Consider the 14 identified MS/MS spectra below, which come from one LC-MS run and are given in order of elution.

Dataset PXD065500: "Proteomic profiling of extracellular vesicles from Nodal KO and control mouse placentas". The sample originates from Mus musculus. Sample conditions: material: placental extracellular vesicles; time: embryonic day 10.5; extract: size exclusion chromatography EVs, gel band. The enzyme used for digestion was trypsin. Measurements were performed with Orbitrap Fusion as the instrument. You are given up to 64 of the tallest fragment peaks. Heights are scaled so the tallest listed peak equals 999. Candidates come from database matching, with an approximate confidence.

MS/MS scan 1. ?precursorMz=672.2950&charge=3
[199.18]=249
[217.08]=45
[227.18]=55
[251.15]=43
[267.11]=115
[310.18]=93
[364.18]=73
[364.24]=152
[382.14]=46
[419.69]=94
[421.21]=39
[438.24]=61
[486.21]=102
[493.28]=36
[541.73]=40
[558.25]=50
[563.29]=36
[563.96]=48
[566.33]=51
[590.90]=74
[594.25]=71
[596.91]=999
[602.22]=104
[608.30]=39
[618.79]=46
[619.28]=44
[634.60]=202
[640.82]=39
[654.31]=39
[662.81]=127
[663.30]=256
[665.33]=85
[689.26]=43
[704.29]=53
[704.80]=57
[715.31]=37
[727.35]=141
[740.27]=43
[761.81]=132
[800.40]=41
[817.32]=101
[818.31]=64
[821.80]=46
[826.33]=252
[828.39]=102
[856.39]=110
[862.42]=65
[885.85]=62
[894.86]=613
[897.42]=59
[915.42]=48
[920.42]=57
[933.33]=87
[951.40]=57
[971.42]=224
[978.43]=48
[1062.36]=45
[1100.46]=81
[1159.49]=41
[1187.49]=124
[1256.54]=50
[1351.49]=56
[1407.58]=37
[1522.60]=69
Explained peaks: y2+ +YK 310.18 | y3+ +Q 438.24 | y4+ +K 566.33 | y5+ +C[+58.0055] 727.35 | y5++ 364.18 | y6+ +E 856.39 | y7+ +D 971.42 | y7++ 486.21 | y8+ +E 1100.46 | y9+ +S 1187.49 | y9++ 594.25 | y11+ +GY 1407.58 | y11++ 704.29 | y12+ +D 1522.60 | y12++ 761.81 | y13++ +E 826.33 | y14++ +H 894.86 | y14+++ 596.91 | y15++ +I 951.40 | y15+++ 634.60 | b2+ +II 227.18 | b3+ +H 364.24 | b4+ +E 493.28 | b5+ +D 608.30 | b6+ +G 665.33 | b7+ +Y 828.39 | b8+ +S 915.42 | b10+ +ED 1159.49 | y3-NH3+ 421.21 | y6-H2O++ 419.69 | y8-H2O++ 541.73 | y13-H2O++ 817.32 | y14-H2O++ 885.85 | b8-H2O+ 897.42 | a2+ 199.18 | a7+ 800.40 | internal SE 217.08 | internal IH 251.15 | internal HE 267.11 | internal HED 382.14 | y11++ iso1 704.80
Peptide call: IIHEDGYSEDEC[+58.0055]KQYK (fairly confident)

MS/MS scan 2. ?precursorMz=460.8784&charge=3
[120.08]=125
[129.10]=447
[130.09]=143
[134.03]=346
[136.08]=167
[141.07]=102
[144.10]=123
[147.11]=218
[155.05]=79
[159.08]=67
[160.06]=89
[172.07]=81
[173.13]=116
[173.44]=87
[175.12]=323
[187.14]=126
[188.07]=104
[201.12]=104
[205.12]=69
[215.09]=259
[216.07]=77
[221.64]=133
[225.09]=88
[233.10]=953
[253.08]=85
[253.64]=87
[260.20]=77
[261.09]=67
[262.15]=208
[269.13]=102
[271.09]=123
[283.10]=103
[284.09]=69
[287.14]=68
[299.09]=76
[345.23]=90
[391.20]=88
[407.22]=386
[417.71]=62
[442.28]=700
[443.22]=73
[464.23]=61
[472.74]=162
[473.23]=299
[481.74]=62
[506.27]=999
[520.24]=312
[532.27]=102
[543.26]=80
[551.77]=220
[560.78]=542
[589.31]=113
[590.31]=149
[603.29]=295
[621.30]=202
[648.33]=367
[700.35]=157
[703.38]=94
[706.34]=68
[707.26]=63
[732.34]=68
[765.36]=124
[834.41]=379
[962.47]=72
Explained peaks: y1+ +R 175.12 | y2+ +S 262.15 | y3+ +E 391.20 | y4+ +E 520.24 | y5+ +K 648.33 | y6+ +W 834.41 | y6++ 417.71 | y7+ +Q 962.47 | y7++ 481.74 | y8++ +T 532.27 | y9++ +G 560.78 | b2+ +C[+58.0055]V 261.09 | y7-H2O++ 472.74 | y7-NH3++ 473.23 | y9-H2O++ 551.77 | a1+ 134.03 | a2+ 233.10 | internal GTQ-H2O 269.13 | internal GTQ 287.14
Peptide call: C[+58.0055]VGTQWKEESR (fairly confident)

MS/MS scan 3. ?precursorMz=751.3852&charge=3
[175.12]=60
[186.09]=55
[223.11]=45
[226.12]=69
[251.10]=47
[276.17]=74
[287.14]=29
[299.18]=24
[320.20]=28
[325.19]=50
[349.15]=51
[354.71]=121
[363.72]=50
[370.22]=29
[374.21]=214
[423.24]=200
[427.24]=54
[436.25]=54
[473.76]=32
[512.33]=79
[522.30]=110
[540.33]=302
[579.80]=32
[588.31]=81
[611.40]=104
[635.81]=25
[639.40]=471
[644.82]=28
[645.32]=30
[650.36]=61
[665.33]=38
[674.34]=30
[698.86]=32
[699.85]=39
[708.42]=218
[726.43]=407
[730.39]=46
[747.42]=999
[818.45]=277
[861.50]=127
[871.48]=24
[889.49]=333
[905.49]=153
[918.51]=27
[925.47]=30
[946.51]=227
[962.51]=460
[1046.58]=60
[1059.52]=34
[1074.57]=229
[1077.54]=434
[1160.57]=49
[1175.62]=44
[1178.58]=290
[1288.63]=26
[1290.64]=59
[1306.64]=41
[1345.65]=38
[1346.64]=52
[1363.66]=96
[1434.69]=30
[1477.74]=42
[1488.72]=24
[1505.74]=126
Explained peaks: y1+ +R 175.12 | y2+ +T 276.17 | y3+ +F 423.24 | y4+ +V 522.30 | y5+ +Q 650.36 | y6+ +P 747.42 | y6++ 374.21 | y7+ +A 818.45 | y8+ +S 905.49 | y9+ +G 962.51 | y10+ +D 1077.54 | y11+ +T 1178.58 | y12+ +Q 1306.64 | y13+ +G 1363.66 | b3+ +RAA 299.18 | b4+ +A 370.22 | b5+ +G 427.24 | b6+ +I 540.33 | b7+ +V 639.40 | b7++ 320.20 | b8+ +S 726.43 | b8++ 363.72 | b9+ +Y 889.49 | b10+ +G 946.51 | b10++ 473.76 | b11+ +Q 1074.57 | b12+ +T 1175.62 | b12++ 588.31 | b13+ +D 1290.64 | b14++ +G 674.34 | b15+ +S 1434.69 | b16+ +A 1505.74 | y6-NH3+ 730.39 | y10-H2O+ 1059.52 | y11-H2O+ 1160.57 | y12-H2O+ 1288.63 | y12-H2O++ 644.82 | y13-H2O+ 1345.65 | y13-NH3+ 1346.64 | b8-H2O+ 708.42 | b8-H2O++ 354.71 | b9-H2O+ 871.48 | b9-H2O++ 436.25 | b12-NH3++ 579.80 | b14-H2O++ 665.33 | b16-NH3+ 1488.72 | a6+ 512.33 | a7+ 611.40 | a9+ 861.50 | a10+ 918.51 | a11+ 1046.58 | a16+ 1477.74 | internal GQ 186.09 | internal SY-CO 223.11 | internal PQ 226.12 | internal SY 251.10 | internal GQT 287.14 | internal PQV 325.19 | internal YGQ 349.15 | y12-H2O++ iso1 645.32
Peptide call: RAAAGIVSYGQTDGSAPQVFTR (confident)
Modified residues: none | Monoisotopic mass: 2251.1345 Da | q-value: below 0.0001

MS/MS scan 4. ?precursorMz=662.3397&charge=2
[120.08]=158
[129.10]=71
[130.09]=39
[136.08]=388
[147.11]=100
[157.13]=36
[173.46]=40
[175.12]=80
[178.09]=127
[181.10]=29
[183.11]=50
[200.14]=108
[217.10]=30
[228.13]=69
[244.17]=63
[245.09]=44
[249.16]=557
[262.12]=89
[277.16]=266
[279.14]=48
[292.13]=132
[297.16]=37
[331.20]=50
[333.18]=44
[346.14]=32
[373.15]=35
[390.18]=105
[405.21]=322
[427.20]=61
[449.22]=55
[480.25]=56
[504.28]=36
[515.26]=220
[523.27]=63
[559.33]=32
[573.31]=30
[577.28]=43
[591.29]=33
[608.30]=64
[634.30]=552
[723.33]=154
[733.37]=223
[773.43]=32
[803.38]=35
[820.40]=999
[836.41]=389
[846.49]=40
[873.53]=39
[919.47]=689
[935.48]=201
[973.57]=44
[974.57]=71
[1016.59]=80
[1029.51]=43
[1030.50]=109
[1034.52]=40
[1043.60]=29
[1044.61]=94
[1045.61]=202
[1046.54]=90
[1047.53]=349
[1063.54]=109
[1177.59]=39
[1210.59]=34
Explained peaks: y1+ +R 175.12 | y3+ +C[+58.0055]L 449.22 | y4+ +Q 577.28 | y5+ +G 634.30 | y6+ +V 733.37 | y7+ +S 820.40 | y8+ +V 919.47 | y9+ +Q 1047.53 | y10+ +Y 1210.59 | b2+ +LY 277.16 | b3+ +Q 405.21 | b4+ +V 504.28 | y9-H2O+ 1029.51 | y9-NH3+ 1030.50 | y9-H2O++ 515.26 | b5-H2O+ 573.31 | a2+ 249.16 | internal QV-CO 200.14 | internal QV 228.13 | internal YQ 292.13 | imm. Y 136.08
Peptide call: LYQVSVGQC[+58.0055]LR (fairly confident)

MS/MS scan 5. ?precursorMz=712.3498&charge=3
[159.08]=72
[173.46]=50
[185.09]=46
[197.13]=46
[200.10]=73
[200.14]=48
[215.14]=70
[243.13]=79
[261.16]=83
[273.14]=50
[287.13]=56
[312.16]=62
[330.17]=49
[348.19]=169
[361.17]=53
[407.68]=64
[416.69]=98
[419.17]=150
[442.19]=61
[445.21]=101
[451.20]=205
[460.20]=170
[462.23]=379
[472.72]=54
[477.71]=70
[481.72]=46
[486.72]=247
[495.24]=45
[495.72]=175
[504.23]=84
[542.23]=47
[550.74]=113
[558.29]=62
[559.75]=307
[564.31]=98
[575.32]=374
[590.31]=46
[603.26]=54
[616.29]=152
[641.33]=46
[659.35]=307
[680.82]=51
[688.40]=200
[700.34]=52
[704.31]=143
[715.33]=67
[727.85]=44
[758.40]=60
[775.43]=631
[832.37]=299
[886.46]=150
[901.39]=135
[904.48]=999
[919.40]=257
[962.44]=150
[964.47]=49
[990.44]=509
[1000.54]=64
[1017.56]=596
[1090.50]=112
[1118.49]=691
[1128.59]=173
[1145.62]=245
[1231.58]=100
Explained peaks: y2+ +NK 261.16 | y3+ +S 348.19 | y4+ +N 462.23 | y5+ +L 575.32 | y6+ +L 688.40 | y7+ +S 775.43 | y8+ +E 904.48 | y9+ +I 1017.56 | y10+ +Q 1145.62 | b3+ +TC[+58.0055]R 419.17 | b5+ +PS 603.26 | b6+ +T 704.31 | b7+ +Q 832.37 | b7++ 416.69 | b8+ +S 919.40 | b8++ 460.20 | b9+ +A 990.44 | b9++ 495.72 | b10+ +Q 1118.49 | b10++ 559.75 | b11+ +I 1231.58 | b11++ 616.29 | b12++ +E 680.82 | y4-NH3+ 445.21 | y5-NH3+ 558.29 | y7-NH3+ 758.40 | y8-H2O+ 886.46 | y9-NH3+ 1000.54 | y10-NH3+ 1128.59 | y10-H2O++ 564.31 | b7-H2O++ 407.68 | b8-H2O+ 901.39 | b8-H2O++ 451.20 | b9-H2O++ 486.72 | b10-H2O++ 550.74 | b13-H2O++ 715.33 | a9+ 962.44 | a10+ 1090.50 | internal SA 159.08 | internal PS 185.09 | internal AQ 200.10 | internal IE-CO 215.14 | internal IE 243.13 | internal QSA 287.13 | internal IES-H2O 312.16 | internal IES 330.17
Peptide call: TC[+58.0055]RPSTQSAQIESLLNSNK (fairly confident)

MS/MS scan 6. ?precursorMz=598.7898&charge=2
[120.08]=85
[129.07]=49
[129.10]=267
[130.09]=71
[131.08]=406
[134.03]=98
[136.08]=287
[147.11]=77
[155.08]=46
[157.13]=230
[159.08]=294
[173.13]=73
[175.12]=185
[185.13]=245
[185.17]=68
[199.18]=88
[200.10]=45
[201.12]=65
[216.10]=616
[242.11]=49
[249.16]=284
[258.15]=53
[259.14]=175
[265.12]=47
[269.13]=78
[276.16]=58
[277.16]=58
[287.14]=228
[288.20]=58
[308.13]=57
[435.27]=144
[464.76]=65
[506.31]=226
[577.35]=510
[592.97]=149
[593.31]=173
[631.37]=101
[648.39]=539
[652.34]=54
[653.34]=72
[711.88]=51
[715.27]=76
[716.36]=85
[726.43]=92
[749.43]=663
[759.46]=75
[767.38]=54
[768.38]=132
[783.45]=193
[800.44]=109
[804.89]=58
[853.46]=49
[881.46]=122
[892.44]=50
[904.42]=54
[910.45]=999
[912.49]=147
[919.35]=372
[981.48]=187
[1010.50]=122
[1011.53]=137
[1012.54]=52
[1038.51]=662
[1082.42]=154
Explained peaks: y1+ +R 175.12 | y2+ +L 288.20 | y3+ +F 435.27 | y4+ +A 506.31 | y5+ +A 577.35 | y6+ +A 648.39 | y7+ +T 749.43 | y8+ +C[+58.0055] 910.45 | y9+ +A 981.48 | y10+ +G 1038.51 | b2+ +SA 159.08 | b3+ +G 216.10 | b4+ +A 287.14 | y8-H2O+ 892.44 | b4-H2O+ 269.13 | a2+ 131.08 | a4+ 259.14 | internal AG 129.07 | internal AGA 200.10 | imm. F 120.08
Peptide call: SAGAC[+58.0055]TAAAFLR (fairly confident)

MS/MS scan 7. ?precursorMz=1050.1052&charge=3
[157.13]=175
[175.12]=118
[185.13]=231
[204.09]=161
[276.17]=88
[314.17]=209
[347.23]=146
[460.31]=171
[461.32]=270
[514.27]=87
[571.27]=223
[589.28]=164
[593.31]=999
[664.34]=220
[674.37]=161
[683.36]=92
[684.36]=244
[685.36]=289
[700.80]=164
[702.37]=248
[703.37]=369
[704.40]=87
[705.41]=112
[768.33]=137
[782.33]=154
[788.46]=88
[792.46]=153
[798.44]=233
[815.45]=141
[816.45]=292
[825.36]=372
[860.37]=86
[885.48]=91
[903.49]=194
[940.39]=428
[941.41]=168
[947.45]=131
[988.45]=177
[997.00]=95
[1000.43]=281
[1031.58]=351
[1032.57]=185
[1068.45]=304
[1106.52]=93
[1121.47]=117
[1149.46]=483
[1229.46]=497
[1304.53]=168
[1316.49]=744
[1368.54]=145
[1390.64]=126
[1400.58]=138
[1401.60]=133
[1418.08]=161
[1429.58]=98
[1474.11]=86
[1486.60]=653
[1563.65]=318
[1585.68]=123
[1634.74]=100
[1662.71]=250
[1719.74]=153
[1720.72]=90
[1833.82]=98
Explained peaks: y1+ +R 175.12 | y2+ +T 276.17 | y5+ +PGY 593.31 | y6+ +A 664.34 | y7+ +C[+58.0055] 825.36 | y8+ +D 940.39 | y9+ +Q 1068.45 | y10+ +C[+58.0055] 1229.46 | y11+ +S 1316.49 | y12+ +L 1429.58 | y13+ +G 1486.60 | y14+ +V 1585.68 | y18++ 1000.43 | y23++ 1368.54 | y24++ +V 1418.08 | b2+ +AL 185.13 | b3+ +E 314.17 | b8+ 988.45 | b9+ +C[+58.0055] 1149.46 | b12+ +PPG 1400.58 | b12++ 700.80 | b13+ +Y 1563.65 | b13++ 782.33 | b14+ +V 1662.71 | b15+ +G 1719.74 | b15++ 860.37 | a2+ 157.13 | a9+ 1121.47 | a14+ 1634.74 | internal PPGYV 514.27 | b12+ iso1 1401.60 | b15+ iso1 1720.72
Peptide call: ALEVEEC[+58.0055]RC[+58.0055]PPGYVGLSC[+58.0055]QDC[+58.0055]APGYTR (fairly confident)

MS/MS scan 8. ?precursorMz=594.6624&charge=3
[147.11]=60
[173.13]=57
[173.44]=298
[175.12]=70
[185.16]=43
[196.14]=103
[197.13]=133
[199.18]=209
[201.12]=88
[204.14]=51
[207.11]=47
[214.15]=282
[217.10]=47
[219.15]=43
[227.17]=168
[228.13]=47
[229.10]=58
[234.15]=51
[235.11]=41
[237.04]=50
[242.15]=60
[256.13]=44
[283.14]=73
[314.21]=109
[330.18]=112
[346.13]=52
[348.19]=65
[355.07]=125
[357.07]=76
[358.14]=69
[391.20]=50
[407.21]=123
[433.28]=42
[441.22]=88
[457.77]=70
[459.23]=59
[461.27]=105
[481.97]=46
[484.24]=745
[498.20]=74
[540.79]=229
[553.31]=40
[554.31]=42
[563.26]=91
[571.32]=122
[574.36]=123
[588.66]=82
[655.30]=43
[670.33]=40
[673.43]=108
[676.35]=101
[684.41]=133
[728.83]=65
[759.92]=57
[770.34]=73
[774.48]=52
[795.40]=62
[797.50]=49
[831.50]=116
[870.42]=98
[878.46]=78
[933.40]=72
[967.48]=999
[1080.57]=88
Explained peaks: y1+ +R 175.12 | y4+ +NC[+58.0055]I 563.26 | y5+ +I 676.35 | y6++ +H 407.21 | y7+ +G 870.42 | y8+ +P 967.48 | y8++ 484.24 | y9+ +I 1080.57 | y9++ 540.79 | b2+ +QI 242.15 | b4-NH3+ 459.23 | b5-H2O+ 571.32 | b6-H2O+ 684.41 | b7-H2O+ 797.50 | a2+ 214.15 | precursor-H2O+++ 588.66 | internal SL-CO 173.13 | internal LI-CO 199.18 | internal SL 201.12 | internal FS-CO 207.11 | internal FS-H2O 217.10 | internal LI 227.17 | internal IN 228.13 | internal FS 235.11 | internal SLI 314.21 | internal IFS-H2O 330.18 | internal IFS 348.19 | internal IFSL 461.27
Peptide call: QIFSLIIPGHINC[+58.0055]IR (fairly confident)

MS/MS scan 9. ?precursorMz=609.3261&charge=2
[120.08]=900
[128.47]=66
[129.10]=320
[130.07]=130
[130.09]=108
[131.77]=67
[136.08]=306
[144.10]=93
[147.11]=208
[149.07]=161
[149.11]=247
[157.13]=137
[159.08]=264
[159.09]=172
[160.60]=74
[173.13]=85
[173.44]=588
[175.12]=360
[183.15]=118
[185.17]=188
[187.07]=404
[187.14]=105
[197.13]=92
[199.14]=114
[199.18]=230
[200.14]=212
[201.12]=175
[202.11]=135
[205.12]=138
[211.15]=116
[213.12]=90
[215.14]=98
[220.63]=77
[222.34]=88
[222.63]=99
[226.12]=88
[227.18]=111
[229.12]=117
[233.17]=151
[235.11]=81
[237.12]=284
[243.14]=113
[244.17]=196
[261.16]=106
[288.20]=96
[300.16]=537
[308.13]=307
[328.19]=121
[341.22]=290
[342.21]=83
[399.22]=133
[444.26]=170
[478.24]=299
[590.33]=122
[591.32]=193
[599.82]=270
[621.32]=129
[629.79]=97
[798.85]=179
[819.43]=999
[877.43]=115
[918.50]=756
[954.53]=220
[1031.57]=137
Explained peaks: y1+ +K 147.11 | y2+ +C[+58.0055] 308.13 | y4+ +GI 478.24 | y5+ +I 591.32 | y7+ +DI 819.43 | y8+ +V 918.50 | y9+ +L 1031.57 | b2+ +DA 187.07 | b3+ +L 300.16 | b4+ +V 399.22 | y1-H2O+ 129.10 | y1-NH3+ 130.09 | a2+ 159.08 | internal LVD 328.19
Peptide call: DALVDIIGIC[+58.0055]K (fairly confident)

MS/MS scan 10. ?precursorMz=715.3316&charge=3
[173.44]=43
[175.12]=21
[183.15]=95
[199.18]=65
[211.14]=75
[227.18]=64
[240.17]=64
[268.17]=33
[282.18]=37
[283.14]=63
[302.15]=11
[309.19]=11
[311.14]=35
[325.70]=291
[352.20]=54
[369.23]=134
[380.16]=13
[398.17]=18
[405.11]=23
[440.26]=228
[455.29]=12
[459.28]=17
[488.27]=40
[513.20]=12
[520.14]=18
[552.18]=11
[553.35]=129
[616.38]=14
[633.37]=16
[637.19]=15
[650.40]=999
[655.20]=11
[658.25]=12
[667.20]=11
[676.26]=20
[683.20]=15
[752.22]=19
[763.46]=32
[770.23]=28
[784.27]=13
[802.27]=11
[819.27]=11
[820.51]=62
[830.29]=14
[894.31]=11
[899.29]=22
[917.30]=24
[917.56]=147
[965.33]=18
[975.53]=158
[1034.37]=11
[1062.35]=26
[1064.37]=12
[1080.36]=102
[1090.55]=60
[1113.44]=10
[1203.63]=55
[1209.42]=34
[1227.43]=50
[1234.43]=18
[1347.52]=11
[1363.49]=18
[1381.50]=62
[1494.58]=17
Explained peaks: y1+ +R 175.12 | y3+ +PP 369.23 | y4+ +A 440.26 | y5+ +L 553.35 | y6+ +P 650.40 | y6++ 325.70 | y8+ +GI 820.51 | y9+ +P 917.56 | y9++ 459.28 | b2+ +YF 311.14 | b3+ +S 398.17 | b5+ +YD 676.26 | b7+ +C[+58.0055]G 894.31 | b8+ +A 965.33 | b9+ +D 1080.36 | b10+ +F 1227.43 | b12+ +PG 1381.50 | b13+ +I 1494.58 | y3-NH3+ 352.20 | y6-NH3+ 633.37 | b3-H2O+ 380.16 | b5-H2O+ 658.25 | b6-H2O+ 819.27 | b9-H2O+ 1062.35 | b10-H2O+ 1209.42 | b12-H2O+ 1363.49 | a2+ 283.14 | internal IP-CO 183.15 | internal IP 211.14 | internal PGI 268.17 | internal PLA 282.18 | internal FPG 302.15 | internal DC[+58.0055]GA 405.11 | internal FSYD 513.20
Peptide call: YFSYDC[+58.0055]GADFPGIPLAPPR (fairly confident)

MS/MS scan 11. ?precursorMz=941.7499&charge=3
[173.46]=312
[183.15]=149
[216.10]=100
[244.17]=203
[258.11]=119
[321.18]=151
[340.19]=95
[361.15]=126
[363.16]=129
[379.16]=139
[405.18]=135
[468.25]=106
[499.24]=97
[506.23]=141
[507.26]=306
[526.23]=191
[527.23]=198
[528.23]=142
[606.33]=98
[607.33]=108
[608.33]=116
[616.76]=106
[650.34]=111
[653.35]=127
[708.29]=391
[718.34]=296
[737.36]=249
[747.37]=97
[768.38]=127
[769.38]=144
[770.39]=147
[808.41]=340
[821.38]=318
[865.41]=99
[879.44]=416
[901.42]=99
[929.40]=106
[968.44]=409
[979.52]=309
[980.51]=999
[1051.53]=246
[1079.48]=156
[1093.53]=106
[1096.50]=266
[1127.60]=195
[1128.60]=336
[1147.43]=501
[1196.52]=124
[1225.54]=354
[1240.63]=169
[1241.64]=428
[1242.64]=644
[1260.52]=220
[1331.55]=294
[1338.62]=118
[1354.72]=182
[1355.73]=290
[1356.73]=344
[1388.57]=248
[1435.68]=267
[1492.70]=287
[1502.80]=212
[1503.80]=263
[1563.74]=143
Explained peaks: y2+ +PK 244.17 | y3+ +C[+58.0055] 405.18 | y4+ +T 506.23 | y6+ +SD 708.29 | y7+ +I 821.38 | y8+ +F 968.44 | y9+ +Q 1096.50 | y10+ +E 1225.54 | y11+ +L 1338.62 | y12+ +P 1435.68 | y12++ 718.34 | y13+ +G 1492.70 | y14+ +A 1563.74 | b6+ 653.35 | b7+ +D 768.38 | b10+ +C[+58.0055]C[+58.0055]G 1147.43 | b11+ +I 1260.52 | b12+ +A 1331.55 | b13+ +G 1388.57 | y9-NH3+ 1079.48 | b11-CH4SO+ 1196.52 | internal PLE 340.19 | internal PLEQ 468.25
Peptide call: AIHM[+15.9949]ALDC[+58.0055]C[+58.0055]GIAGPLEQFISDTC[+58.0055]PK (fairly confident)

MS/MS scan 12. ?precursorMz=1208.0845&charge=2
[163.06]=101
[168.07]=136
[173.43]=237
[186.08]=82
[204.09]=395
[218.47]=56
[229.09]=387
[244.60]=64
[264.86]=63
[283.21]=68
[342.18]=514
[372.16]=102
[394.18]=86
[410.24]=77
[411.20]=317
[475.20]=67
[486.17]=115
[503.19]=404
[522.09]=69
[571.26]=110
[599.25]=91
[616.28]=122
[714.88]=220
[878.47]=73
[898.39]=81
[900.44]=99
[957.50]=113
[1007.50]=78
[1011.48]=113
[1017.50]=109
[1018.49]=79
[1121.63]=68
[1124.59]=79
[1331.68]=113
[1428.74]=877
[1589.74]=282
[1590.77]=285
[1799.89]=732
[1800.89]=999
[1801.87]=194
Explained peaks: y8+ 878.47 | y9+ +E 1007.50 | y12+ +PNI 1331.68 | y13+ +P 1428.74 | y13++ 714.88 | y14+ +C[+58.0055] 1589.74 | y16+ +PI 1799.89 | y16++ 900.44 | b2+ +NN 229.09 | b3+ +L 342.18 | b4+ +C[+58.0055] 503.19 | b5+ +L 616.28 | b4-NH3+ 486.17 | b5-NH3+ 599.25 | a4+ 475.20 | internal C[+58.0055]LP 372.16 | y14+ iso1 1590.77 | y16+ iso1 1800.89 | y16+ iso2 1801.87
Peptide call: NNLC[+58.0055]LPIC[+58.0055]PPNIESMEILGTK (fairly confident)

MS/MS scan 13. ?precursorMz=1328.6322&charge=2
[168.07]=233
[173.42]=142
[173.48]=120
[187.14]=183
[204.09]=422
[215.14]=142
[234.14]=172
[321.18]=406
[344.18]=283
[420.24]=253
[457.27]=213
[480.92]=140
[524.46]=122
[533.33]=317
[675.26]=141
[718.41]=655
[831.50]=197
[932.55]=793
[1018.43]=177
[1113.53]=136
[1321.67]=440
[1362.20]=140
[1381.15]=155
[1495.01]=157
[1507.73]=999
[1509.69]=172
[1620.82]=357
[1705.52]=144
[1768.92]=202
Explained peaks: y2+ +SK 234.14 | y3+ +S 321.18 | y4+ +V 420.24 | y5+ +I 533.33 | y7+ +GQ 718.41 | y8+ +L 831.50 | y9+ +T 932.55 | y12+ +C[+58.0055]EV 1321.67 | y14+ +GE 1507.73 | y15+ +L 1620.82 | b2+ +TI 215.14 | b3+ +E 344.18 | b4+ +L 457.27 | b9-H2O+ 1018.43 | a2+ 187.14
Peptide call: TIELSDDDFLGEC[+58.0055]EVTLGQIVSSK (fairly confident)

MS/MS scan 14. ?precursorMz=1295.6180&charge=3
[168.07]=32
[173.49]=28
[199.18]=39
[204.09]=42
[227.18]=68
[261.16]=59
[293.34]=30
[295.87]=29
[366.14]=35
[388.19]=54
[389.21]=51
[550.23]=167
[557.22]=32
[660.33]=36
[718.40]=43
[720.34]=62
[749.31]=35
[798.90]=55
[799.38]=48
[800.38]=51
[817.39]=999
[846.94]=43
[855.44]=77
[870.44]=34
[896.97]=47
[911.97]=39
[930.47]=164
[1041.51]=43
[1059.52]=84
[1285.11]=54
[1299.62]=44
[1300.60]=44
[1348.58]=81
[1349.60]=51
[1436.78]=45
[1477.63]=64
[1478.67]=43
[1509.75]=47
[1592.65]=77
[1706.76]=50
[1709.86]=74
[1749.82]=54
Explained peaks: y3+ +GGK 261.16 | y4+ +Q 389.21 | y5+ +C[+58.0055] 550.23 | y7+ +GL 720.34 | y8+ +P 817.39 | y9+ +L 930.47 | y10+ +E 1059.52 | y12+ +C[+58.0055]Q 1348.58 | y13+ +E 1477.63 | y14+ +D 1592.65 | b2+ +IL 227.18 | b3+ +C[+58.0055] 388.19 | b12+ 1299.62 | b14+ +PI 1509.75 | b16+ +TV 1709.86 | b16++ 855.44 | b17++ +I 911.97 | y8-NH3+ 800.38 | y10-H2O+ 1041.51 | y23-NH3++ 1285.11 | b16-NH3++ 846.94 | a2+ 199.18 | b12+ iso1 1300.60 | y12+ iso1 1349.60
Peptide call: ILC[+58.0055]PGGEGFRPNPITVILEDIDEC[+58.0055]QELPGLC[+58.0055]QGGK (fairly confident)